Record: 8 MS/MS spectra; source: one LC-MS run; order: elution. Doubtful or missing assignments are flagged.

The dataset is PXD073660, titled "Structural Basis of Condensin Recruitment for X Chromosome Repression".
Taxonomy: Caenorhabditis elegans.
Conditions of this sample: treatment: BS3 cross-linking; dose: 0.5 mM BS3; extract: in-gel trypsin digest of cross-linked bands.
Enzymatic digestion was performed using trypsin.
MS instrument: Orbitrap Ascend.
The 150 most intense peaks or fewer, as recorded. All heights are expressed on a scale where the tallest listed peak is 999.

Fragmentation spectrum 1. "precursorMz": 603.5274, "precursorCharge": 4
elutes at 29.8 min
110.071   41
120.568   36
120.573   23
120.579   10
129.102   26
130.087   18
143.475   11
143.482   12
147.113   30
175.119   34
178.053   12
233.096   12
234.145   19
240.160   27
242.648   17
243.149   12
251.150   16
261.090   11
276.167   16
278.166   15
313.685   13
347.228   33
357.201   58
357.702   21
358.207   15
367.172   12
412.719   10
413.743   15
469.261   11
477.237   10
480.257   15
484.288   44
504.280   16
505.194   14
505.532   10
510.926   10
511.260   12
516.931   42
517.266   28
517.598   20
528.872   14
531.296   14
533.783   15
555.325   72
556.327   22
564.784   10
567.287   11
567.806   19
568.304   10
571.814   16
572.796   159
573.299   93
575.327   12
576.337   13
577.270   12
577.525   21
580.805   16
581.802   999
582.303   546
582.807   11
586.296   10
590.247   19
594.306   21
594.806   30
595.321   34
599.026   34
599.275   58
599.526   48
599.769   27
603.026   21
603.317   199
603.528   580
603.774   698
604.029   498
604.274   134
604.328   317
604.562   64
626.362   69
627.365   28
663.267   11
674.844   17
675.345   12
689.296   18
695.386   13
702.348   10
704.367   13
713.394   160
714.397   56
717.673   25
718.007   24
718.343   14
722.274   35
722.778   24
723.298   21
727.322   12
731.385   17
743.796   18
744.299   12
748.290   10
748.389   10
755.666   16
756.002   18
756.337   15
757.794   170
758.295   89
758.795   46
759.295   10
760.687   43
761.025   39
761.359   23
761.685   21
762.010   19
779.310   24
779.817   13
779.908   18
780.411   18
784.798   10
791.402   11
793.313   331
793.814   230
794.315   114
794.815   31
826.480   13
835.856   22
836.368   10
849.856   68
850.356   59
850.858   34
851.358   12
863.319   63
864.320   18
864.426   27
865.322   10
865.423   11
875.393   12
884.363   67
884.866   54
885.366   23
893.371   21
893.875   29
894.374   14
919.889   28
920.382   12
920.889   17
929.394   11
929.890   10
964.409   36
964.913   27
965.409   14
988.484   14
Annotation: imm(H) = 110.071, y1-H2O = 129.102, y1-NH3 = 130.087, y1 = 147.113, a2 = 233.096, y2 = 234.145, y4 2+ = 242.648, HL internal = 251.150, b2 = 261.090, y8 3+ = 276.167, y5 2+ = 278.166, y6 2+ = 313.685, y3 = 347.228, y7 2+ = 357.201, y7 2+ isotope = 357.702, y7 2+ 2nd isotope = 358.207, SAAH internal = 367.172, y8 2+ = 413.743, y4 = 484.288, y14 3+ = 516.931, y14 3+ isotope = 517.266, y14 3+ 2nd isotope = 517.598, y5 = 555.325, y5 isotope = 556.327, precursor-H2O 4+ = 599.026, precursor-NH3 4+ = 599.275, precursor-NH3 4+ isotope = 599.526, precursor 4+ = 603.528, precursor 4+ isotope = 603.774, precursor 4+ 2nd isotope = 604.029, y6 = 626.362, y6 isotope = 627.365, y7-H2O = 695.386, y13-NH3 2+ = 702.348, y7 = 713.394, y7 isotope = 714.397, y19 3+ = 717.673, y19 3+ isotope = 718.007, y19 3+ 2nd isotope = 718.343, b11 2+ = 722.274, b11 2+ isotope = 722.778, b6 = 748.290, b20 3+ = 755.666, b20 3+ isotope = 756.002, b20 3+ 2nd isotope = 756.337, b12 2+ = 757.794, b12 2+ isotope = 758.295, b12 2+ 2nd isotope = 758.795, b12 2+ 3rd isotope = 759.295, y20 3+ = 760.687, y20 3+ isotope = 761.025, y20 3+ 2nd isotope = 761.359, b13-NH3 2+ = 784.798, b13 2+ = 793.313, b13 2+ isotope = 793.814, b13 2+ 2nd isotope = 794.315, b13 2+ 3rd isotope = 794.815, y8 = 826.480, b14 2+ = 849.856, b14 2+ isotope = 850.356, b14 2+ 2nd isotope = 850.858, b14 2+ 3rd isotope = 851.358, b7 = 863.319, b7 isotope = 864.320, b7 2nd isotope = 865.322, b15-H2O 2+ = 884.363, b15-H2O 2+ isotope = 884.866, b15-H2O 2+ 2nd isotope = 885.366, b15 2+ = 893.371, b15 2+ isotope = 893.875, b15 2+ 2nd isotope = 894.374, b16-H2O 2+ = 919.889, b17 2+ = 964.409, b17 2+ isotope = 964.913, b17 2+ 2nd isotope = 965.409
Shortlist:
- MEESRDDQH(+57.02)EEAALSAAHLSK	weak
- MEESRDDQHE(+57.02)EAALSAAHLSK	very weak
- MEESRDDQHEE(+57.02)AALSAAHLSK	very weak
Precursor neutral mass: 2410.080 Da

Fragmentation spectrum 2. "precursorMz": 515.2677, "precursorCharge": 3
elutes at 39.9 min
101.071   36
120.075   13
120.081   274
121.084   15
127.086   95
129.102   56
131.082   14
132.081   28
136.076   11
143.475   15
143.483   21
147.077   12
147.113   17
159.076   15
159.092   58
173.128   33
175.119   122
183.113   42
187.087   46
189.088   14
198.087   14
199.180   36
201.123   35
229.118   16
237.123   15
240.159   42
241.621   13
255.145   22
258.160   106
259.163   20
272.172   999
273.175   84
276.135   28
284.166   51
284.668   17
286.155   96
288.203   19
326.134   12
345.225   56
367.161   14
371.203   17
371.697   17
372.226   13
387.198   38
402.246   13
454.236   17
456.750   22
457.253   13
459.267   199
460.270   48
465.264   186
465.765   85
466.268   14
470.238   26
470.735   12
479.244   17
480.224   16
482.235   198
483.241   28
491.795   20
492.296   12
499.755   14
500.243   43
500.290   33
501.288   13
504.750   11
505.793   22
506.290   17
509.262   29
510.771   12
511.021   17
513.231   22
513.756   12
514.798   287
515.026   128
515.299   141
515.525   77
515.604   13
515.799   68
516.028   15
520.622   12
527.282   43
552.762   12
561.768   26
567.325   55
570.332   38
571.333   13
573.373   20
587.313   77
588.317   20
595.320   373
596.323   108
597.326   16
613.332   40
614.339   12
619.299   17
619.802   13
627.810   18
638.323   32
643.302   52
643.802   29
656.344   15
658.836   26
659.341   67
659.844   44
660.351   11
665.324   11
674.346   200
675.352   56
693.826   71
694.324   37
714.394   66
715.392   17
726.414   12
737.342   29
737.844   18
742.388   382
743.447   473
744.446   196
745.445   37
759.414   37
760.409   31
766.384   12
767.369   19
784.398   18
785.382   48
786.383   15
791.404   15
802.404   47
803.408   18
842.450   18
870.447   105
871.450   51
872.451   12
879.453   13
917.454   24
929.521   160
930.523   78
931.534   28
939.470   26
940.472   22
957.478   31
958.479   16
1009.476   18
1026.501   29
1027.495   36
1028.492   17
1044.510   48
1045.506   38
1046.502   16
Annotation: none
Shortlist: no confident match
Precursor neutral mass: 1542.781 Da

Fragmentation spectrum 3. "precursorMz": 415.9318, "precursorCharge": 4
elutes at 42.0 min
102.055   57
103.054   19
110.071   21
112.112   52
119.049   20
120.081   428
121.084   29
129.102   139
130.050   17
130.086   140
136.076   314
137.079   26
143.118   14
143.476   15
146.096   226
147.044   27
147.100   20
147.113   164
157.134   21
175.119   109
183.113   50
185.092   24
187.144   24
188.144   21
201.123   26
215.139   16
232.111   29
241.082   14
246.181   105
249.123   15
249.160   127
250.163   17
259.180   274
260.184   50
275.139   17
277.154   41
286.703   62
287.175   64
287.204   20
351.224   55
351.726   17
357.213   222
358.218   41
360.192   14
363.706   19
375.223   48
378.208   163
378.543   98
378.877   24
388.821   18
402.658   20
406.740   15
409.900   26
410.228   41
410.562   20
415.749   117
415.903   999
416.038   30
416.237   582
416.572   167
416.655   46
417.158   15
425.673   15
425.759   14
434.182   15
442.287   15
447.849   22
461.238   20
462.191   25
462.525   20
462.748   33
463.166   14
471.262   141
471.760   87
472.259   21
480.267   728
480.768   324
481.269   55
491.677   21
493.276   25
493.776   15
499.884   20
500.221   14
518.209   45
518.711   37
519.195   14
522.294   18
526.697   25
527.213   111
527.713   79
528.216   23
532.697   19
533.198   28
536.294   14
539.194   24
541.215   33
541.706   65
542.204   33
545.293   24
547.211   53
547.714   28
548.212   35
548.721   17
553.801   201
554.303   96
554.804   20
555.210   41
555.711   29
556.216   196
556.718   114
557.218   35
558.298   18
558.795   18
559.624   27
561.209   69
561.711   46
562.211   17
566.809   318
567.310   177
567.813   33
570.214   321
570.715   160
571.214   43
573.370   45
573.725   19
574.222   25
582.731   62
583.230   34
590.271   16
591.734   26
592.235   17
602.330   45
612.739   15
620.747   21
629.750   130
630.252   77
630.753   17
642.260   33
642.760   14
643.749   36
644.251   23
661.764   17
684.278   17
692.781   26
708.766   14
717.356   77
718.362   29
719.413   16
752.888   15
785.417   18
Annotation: imm(E) = 102.055, imm(F) = 120.081, imm(F) isotope = 121.084, y1-H2O = 129.102, y1-NH3 = 130.086, imm(Y) = 136.076, imm(Y) isotope = 137.079, y1 = 147.113, y2 = 246.181, a2 = 249.160, a2 isotope = 250.163, b2 = 277.154, y3-H2O = 357.213, y3-H2O isotope = 358.218, b3-H2O = 360.192, y3 = 375.223, b4-H2O = 461.238, y9-H2O 2+ = 518.209, y9-H2O 2+ isotope = 518.711, y4 = 522.294, y9 2+ = 527.213, y9 2+ isotope = 527.713, y9 2+ 2nd isotope = 528.216, y10-H2O 2+ = 582.731, y10-H2O 2+ isotope = 583.230, y10 2+ = 591.734, y10 2+ isotope = 592.235, y11 2+ = 642.260, y11 2+ isotope = 642.760, y12 2+ = 692.781
Shortlist:
- YLTTEGEYSGFEVK with a calcium ion in place of two protons (+37.947 Da); the site is not settled	strong
Precursor neutral mass: 1659.698 Da

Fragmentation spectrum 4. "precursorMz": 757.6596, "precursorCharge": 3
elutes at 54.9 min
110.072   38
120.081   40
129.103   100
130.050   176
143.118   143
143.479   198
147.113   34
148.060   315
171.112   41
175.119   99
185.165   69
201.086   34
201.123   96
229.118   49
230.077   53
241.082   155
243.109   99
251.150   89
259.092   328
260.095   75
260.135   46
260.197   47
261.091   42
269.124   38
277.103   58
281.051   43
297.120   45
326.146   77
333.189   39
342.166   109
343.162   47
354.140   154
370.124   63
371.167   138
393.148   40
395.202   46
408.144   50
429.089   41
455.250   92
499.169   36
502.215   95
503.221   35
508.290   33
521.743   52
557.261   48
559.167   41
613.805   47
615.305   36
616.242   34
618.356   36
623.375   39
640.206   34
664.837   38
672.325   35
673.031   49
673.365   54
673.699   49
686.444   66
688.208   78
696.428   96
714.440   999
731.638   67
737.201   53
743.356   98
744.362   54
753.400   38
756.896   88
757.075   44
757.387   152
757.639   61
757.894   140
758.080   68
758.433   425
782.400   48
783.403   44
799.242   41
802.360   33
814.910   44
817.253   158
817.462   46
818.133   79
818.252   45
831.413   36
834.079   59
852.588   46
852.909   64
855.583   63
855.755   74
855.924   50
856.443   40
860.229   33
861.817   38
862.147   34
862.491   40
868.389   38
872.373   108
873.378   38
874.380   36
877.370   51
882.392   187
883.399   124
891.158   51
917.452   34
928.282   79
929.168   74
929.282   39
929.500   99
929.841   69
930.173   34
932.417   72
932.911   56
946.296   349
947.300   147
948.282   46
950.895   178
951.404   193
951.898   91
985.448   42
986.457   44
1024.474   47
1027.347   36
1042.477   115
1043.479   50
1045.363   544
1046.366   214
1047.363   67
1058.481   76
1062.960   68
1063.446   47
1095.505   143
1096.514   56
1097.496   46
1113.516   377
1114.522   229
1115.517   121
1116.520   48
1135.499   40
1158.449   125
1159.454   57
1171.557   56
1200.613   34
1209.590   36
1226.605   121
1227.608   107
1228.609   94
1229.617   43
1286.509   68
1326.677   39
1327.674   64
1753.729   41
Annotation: y1-H2O = 130.050, y1 = 148.060, b4 = 243.109, y2-H2O = 259.092, y2-H2O isotope = 260.095, y2 = 277.103, b5-NH3 = 354.140, b5 = 371.167, y3 = 408.144, PTTSD internal = 502.215, PTTSD internal isotope = 503.221, y4 = 559.167, y5 = 688.208, y6-H2O = 799.242, y6 = 817.253, y6 isotope = 818.252, b10 = 872.373, b10 isotope = 873.378, b10 2nd isotope = 874.380, y7-H2O = 928.282, y7-H2O isotope = 929.282, y7 = 946.296, y7 isotope = 947.300, b12-H2O = 1024.474, y8-H2O = 1027.347, b12 = 1042.477, b12 isotope = 1043.479, y8 = 1045.363, y8 isotope = 1046.366, y8 2nd isotope = 1047.363, b13-H2O = 1095.505, b13-H2O isotope = 1096.514, b13 = 1113.516, b13 isotope = 1114.522, b13 2nd isotope = 1115.517, b13 3rd isotope = 1116.520, y9 = 1158.449, y9 isotope = 1159.454, b14 = 1226.605, b14 isotope = 1227.608, b14 2nd isotope = 1228.609, b14 3rd isotope = 1229.617, y11 = 1286.509
Shortlist:
- GAGGQPTTSDLGAIVEEEEMEE and a sodium ion in place of a proton (+21.982 Da), position not fixed by the fragments	strong
Precursor neutral mass: 2269.957 Da

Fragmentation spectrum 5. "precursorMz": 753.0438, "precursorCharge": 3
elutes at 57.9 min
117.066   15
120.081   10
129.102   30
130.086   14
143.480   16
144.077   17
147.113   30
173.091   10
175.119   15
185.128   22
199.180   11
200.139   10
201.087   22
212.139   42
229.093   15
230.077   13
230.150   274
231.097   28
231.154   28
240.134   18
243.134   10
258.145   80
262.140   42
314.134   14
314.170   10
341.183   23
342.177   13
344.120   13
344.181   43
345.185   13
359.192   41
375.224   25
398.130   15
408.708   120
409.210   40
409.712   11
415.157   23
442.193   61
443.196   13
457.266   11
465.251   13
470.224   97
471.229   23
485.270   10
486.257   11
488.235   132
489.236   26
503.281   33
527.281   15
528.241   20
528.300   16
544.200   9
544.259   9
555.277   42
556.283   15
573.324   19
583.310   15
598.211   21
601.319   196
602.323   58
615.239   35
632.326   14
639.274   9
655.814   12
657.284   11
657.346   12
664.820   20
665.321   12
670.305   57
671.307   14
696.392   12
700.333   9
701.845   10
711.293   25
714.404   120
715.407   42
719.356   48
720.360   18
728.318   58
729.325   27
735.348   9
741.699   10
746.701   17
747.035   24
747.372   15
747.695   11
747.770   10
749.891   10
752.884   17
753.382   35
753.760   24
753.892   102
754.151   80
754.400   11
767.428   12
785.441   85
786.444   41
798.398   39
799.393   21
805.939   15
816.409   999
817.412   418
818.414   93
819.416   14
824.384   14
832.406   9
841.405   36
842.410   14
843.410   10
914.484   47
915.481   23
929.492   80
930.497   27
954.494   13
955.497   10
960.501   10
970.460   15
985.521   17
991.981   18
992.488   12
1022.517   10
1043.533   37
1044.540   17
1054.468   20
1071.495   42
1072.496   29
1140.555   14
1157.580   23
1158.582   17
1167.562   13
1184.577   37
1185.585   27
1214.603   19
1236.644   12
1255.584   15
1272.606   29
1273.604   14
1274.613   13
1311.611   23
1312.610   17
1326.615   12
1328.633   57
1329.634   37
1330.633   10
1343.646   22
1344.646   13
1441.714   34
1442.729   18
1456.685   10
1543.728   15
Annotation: a1 = 117.066, y1-H2O = 129.102, y1-NH3 = 130.086, y1 = 147.113, AE-CO internal = 173.091, IA internal = 185.128, AE internal = 201.087, NN internal = 229.093, DN internal = 230.077, a2 = 230.150, TE internal = 231.097, a2 isotope = 231.154, b2-H2O = 240.134, EI internal = 243.134, b2 = 258.145, y2 = 262.140, PSE internal = 314.134, IAE internal = 314.170, b3-H2O = 341.183, NNI internal = 342.177, DNN internal = 344.120, ITE internal = 344.181, ITE internal isotope = 345.185, b3 = 359.192, y3 = 375.224, y7 2+ = 408.708, y7 2+ isotope = 409.210, y7 2+ 2nd isotope = 409.712, ADNN internal = 415.157, PSEQ internal = 442.193, PSEQ internal isotope = 443.196, ITEI internal = 457.266, y8 2+ = 465.251, b4-H2O = 470.224, b4-H2O isotope = 471.229, y4-H2O = 485.270, y4-NH3 = 486.257, b4 = 488.235, b4 isotope = 489.236, y4 = 503.281, PSEQI internal = 555.277, PSEQI internal isotope = 556.283, a5 = 573.324, b5-H2O = 583.310, b5 = 601.319, b5 isotope = 602.323, y5 = 632.326, PSEQID internal = 670.305, PSEQID internal isotope = 671.307, b6-H2O = 696.392, b6 = 714.404, b6 isotope = 715.407, y6 = 719.356, y6 isotope = 720.360, b7-H2O = 767.428, b7 = 785.441, b7 isotope = 786.444, y7-H2O = 798.398, y7 = 816.409, y7 isotope = 817.412, y7 2nd isotope = 818.414, y7 3rd isotope = 819.416, b8 = 914.484, b8 isotope = 915.481, y8 = 929.492, y8 isotope = 930.497, b9 = 985.521, y18-NH3 2+ = 991.981, y18-NH3 2+ isotope = 992.488, y9 = 1043.533, y9 isotope = 1044.540, y10-NH3 = 1140.555, y10 = 1157.580, y10 isotope = 1158.582, y11-NH3 = 1255.584, y11 = 1272.606, y11 isotope = 1273.604, y11 2nd isotope = 1274.613, b12-NH3 = 1311.611, b12-NH3 isotope = 1312.610, y12-NH3 = 1326.615, b12 = 1328.633, b12 isotope = 1329.634, b12 2nd isotope = 1330.633, y12 = 1343.646, y12 isotope = 1344.646, b13 = 1441.714, b13 isotope = 1442.729, y14 = 1543.728
Shortlist:
- (+57.02)-SITEIIAEADNNIPSEQIDK	moderate
Precursor neutral mass: 2256.110 Da

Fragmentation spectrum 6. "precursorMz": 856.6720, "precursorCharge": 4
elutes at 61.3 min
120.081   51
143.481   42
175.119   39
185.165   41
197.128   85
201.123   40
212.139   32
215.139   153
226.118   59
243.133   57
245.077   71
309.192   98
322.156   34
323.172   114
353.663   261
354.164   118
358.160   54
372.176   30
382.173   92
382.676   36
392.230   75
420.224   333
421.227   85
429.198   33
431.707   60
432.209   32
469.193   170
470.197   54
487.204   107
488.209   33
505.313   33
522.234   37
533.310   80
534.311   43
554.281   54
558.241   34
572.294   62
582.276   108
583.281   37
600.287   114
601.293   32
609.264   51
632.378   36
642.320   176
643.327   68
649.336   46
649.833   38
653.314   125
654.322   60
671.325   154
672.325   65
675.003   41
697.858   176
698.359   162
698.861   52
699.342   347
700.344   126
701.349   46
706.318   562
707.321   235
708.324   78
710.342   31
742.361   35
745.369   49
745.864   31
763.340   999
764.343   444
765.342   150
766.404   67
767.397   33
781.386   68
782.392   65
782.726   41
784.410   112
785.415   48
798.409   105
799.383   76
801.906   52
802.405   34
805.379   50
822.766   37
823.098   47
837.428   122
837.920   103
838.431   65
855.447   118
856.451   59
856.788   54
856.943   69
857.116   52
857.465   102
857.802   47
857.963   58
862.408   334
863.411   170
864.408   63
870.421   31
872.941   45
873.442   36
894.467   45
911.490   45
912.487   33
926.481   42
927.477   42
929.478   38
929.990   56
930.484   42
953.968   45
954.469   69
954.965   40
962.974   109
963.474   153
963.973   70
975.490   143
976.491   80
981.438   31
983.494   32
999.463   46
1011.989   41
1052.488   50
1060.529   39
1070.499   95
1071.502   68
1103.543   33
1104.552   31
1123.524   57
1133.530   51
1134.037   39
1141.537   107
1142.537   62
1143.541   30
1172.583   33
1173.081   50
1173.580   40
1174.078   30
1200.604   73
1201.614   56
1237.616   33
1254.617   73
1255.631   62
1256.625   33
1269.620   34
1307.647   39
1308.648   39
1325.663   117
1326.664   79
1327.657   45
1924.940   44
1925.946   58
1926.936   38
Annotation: none
Shortlist: no reliable match
Precursor neutral mass: 3422.659 Da

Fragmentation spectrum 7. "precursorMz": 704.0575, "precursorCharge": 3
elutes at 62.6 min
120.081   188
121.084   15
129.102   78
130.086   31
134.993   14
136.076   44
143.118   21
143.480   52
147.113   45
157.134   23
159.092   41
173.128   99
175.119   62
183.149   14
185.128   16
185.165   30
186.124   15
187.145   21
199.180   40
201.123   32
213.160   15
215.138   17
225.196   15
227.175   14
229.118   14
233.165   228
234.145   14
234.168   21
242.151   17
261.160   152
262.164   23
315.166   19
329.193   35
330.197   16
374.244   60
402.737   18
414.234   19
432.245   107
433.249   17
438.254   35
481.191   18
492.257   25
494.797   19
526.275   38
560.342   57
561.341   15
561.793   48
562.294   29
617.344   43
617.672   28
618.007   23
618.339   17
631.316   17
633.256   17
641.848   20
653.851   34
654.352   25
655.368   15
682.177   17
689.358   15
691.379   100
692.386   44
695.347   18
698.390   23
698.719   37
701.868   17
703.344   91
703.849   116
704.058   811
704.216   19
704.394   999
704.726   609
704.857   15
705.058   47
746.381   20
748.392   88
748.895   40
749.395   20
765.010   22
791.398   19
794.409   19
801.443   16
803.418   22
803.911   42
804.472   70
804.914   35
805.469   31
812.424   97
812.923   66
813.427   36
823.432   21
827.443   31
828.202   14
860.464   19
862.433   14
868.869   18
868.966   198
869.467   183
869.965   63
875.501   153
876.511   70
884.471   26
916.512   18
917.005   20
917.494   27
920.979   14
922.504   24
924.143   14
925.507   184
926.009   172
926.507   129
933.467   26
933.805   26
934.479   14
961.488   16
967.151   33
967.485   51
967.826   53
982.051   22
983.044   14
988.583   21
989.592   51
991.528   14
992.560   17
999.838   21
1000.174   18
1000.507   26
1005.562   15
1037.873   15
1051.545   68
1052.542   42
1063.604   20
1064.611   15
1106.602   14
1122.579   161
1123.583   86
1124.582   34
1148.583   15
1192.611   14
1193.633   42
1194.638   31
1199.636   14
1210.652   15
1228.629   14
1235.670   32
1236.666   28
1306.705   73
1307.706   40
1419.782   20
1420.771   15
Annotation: imm(F) = 120.081, imm(F) isotope = 121.084, y1-H2O = 129.102, y1-NH3 = 130.086, y1 = 147.113, AI-CO internal = 157.134, y3-H2O 2+ = 159.092, AI internal = 185.128, LI-CO internal = 199.180, EV-CO internal = 201.123, LI internal = 227.175, EV internal = 229.118, a2 = 233.165, y2 = 234.145, a2 isotope = 234.168, LQ internal = 242.151, b2 = 261.160, b2 isotope = 262.164, b3 = 374.244, y7 2+ = 402.737, y4-H2O = 414.234, y4 = 432.245, y4 isotope = 433.249, y8 2+ = 438.254, y9 2+ = 494.797, y5 = 560.342, y5 isotope = 561.341, y17 3+ = 617.344, y12 2+ = 655.368, y6 = 691.379, y6 isotope = 692.386, precursor-NH3 3+ = 698.390, precursor-NH3 3+ isotope = 698.719, precursor 3+ = 704.058, precursor 3+ isotope = 704.394, precursor 3+ 2nd isotope = 704.726, precursor 3+ 3rd isotope = 705.058, y14 2+ = 748.392, y14 2+ isotope = 748.895, y14 2+ 2nd isotope = 749.395, b7 = 801.443, y15-H2O 2+ = 803.418, y15-NH3 2+ = 803.911, y7 = 804.472, y7 isotope = 805.469, y15 2+ = 812.424, y15 2+ isotope = 812.923, y15 2+ 2nd isotope = 813.427, y16-NH3 2+ = 860.464, y16 2+ = 868.966, y16 2+ isotope = 869.467, y16 2+ 2nd isotope = 869.965, y8 = 875.501, y8 isotope = 876.511, y17-H2O 2+ = 916.512, y17 2+ = 925.507, y17 2+ isotope = 926.009, y17 2+ 2nd isotope = 926.507, y18 2+ = 982.051, y9 = 988.583, b9 = 1051.545, b9 isotope = 1052.542, b10 = 1122.579, b10 isotope = 1123.583, b10 2nd isotope = 1124.582, y11-NH3 = 1193.633, y11-NH3 isotope = 1194.638, y11 = 1210.652, b11 = 1235.670, b11 isotope = 1236.666, b12 = 1306.705, b12 isotope = 1307.706, b13 = 1419.782
Shortlist:
- FLILQGEVEAIALMKPTSK with a sodium ion in place of a proton (+21.982 Da); the site is not settled	strong
Precursor neutral mass: 2109.151 Da

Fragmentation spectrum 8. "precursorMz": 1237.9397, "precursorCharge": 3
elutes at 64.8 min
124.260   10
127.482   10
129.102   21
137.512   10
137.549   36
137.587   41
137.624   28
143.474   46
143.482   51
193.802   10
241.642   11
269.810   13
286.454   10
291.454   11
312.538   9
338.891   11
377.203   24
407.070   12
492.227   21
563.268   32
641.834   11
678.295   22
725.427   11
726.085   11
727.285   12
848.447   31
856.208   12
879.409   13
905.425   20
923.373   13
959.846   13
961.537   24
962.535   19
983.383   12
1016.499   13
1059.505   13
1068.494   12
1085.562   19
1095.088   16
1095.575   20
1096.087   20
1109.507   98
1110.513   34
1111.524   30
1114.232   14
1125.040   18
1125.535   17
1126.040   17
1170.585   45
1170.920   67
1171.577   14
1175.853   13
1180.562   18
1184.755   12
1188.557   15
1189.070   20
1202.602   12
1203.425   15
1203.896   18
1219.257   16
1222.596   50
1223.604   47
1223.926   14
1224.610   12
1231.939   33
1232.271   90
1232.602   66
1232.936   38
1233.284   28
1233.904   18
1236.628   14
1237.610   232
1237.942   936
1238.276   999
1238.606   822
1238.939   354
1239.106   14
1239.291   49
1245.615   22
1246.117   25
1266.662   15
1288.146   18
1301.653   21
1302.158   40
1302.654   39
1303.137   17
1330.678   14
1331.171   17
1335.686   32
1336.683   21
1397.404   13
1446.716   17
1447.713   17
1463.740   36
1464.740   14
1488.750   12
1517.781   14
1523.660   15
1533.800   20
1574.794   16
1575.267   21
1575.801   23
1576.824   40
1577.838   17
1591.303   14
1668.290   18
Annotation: y1-H2O = 129.102, y3 = 377.203, y4 = 492.227, y5 = 563.268, y6 = 678.295, y8 = 905.425, b9 = 923.373, b19-H2O 2+ = 1059.505, b19 2+ = 1068.494, y19 2+ = 1095.088, y10 = 1109.507, y10 isotope = 1110.513, y10 2nd isotope = 1111.524, b20 2+ = 1125.040, b20 2+ isotope = 1125.535, b20 2+ 2nd isotope = 1126.040, y31 3+ = 1170.585, y31 3+ isotope = 1170.920, b21-NH3 2+ = 1180.562, y11 = 1222.596, y11 isotope = 1223.604, y11 2nd isotope = 1224.610, precursor-H2O 3+ = 1231.939, precursor-NH3 3+ = 1232.271, precursor-NH3 3+ isotope = 1232.602, precursor-NH3 3+ 2nd isotope = 1232.936, precursor 3+ = 1237.942, precursor 3+ isotope = 1238.276, precursor 3+ 2nd isotope = 1238.606, precursor 3+ 3rd isotope = 1238.939, b22 2+ = 1245.615, b22 2+ isotope = 1246.117, y22 2+ = 1266.662, b23 2+ = 1302.158, b23 2+ isotope = 1302.654, b24 2+ = 1330.678, b24 2+ isotope = 1331.171, y12 = 1335.686, y12 isotope = 1336.683, y13-NH3 = 1446.716, y13-NH3 isotope = 1447.713, y13 = 1463.740, y13 isotope = 1464.740, b27 2+ = 1517.781, b14 = 1523.660, y26 2+ = 1533.800, b28 2+ = 1575.267, y14 = 1576.824, y14 isotope = 1577.838, y27 2+ = 1591.303, b30 2+ = 1668.290
Shortlist:
- SDIGSADNYQ(+0.98)KEVDEINKQLQLLGFNIDADTEK	weak
- SDIGSADNYQKEVDEIN(+0.98)KQLQLLGFNIDADTEK	very weak
- SDIGSADN(+0.98)YQKEVDEINKQLQLLGFNIDADTEK	very weak
Precursor neutral mass: 3710.797 Da